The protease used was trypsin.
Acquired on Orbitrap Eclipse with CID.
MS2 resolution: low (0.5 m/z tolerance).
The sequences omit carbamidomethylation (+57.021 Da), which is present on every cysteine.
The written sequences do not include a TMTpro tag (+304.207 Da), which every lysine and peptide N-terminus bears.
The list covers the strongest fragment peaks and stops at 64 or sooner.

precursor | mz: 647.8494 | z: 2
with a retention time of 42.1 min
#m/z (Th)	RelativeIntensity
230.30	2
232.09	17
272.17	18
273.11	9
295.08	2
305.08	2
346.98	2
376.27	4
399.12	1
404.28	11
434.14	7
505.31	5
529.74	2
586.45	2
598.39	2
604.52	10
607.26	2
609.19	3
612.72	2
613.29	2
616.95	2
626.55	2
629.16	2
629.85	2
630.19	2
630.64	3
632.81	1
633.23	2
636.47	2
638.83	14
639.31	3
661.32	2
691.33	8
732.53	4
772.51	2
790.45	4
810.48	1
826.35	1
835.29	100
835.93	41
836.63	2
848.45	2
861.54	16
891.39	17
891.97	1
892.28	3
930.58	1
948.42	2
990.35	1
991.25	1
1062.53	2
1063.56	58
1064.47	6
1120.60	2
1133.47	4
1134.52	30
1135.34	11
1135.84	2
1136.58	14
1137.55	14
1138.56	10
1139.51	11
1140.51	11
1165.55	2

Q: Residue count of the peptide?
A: Length: 10 residues.

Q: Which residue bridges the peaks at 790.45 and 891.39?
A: Observed difference: 100.94. Matching residue: threonine (T). Residue mass: 101.05.

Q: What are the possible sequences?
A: VTVGAESDGR (prob. 99%)

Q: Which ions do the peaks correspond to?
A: y(2) at 232.09; a(1) at 376.27; b(1) at 404.28; y(4) at 434.14; b(2) at 505.31; b(3)-H2O at 586.45; b(3) at 604.52; precursor-H2O++ at 638.83; b(4) at 661.32; y(7) at 691.33; b(5) at 732.53; y(8) at 790.45; b(6) at 861.54; y(9) at 891.39; b(7) at 948.42; b(8) at 1063.56; b(8) iso1 at 1064.47; b(9) at 1120.60

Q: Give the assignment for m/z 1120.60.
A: Ion: b(9). m/z: 1120.60. Corresponds to the first 9 residues (VTVGAESDG), charge 1+.

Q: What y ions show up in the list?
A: y2, y4, y7, y8 and y9.